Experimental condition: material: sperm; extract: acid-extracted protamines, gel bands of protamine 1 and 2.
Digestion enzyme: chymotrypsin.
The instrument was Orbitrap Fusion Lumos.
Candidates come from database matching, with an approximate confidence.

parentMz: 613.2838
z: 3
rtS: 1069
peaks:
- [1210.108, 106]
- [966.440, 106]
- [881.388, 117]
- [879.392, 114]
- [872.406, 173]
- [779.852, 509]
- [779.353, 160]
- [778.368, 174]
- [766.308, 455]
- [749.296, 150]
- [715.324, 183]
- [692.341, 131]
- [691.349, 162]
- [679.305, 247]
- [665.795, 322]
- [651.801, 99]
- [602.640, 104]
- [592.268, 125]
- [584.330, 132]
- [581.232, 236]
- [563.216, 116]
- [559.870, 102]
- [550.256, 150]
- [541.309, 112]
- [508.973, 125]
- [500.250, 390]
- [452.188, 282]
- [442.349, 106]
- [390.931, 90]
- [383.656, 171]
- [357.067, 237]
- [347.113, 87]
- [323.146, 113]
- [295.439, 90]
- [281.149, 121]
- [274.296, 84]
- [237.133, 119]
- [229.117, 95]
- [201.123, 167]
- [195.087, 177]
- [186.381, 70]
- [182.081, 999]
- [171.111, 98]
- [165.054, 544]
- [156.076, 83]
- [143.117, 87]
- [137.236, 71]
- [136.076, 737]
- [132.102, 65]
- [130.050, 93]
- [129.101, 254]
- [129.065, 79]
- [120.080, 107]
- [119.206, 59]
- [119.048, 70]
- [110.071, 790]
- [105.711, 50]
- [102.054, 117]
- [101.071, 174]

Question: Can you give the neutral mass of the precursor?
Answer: Mass (neutral) 1836.830 Da, computed as (m/z − 1.00728) × 3.

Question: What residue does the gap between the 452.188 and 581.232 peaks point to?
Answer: It works out to 129.044, which fits glutamate (E) (residue mass 129.043).

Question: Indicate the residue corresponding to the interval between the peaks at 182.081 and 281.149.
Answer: A residue mass of 99.068, that of valine (V), matches the observed gap of 99.068.

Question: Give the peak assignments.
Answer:
182.081: y1
281.149: y2
872.406: y7
195.087: b2
323.146: b3
452.188: b4
581.232: b5
766.308: b7
383.656: b7++
879.392: b8
779.353: b14++
563.216: b5-H2O
143.117: internal GL-CO
171.111: internal GL
201.123: internal LS
229.117: internal VE
237.133: internal HV
592.268: internal PEHVE
101.071: imm(Q)
102.054: imm(E)
110.071: imm(H)
136.076: imm(Y)

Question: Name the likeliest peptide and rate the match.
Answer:
#1 HGQEEQGLSPEHVEVY (99%)

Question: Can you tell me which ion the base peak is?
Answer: The peak at m/z 182.081 is assigned to y1, which represents the last residue (Y), charge 1+.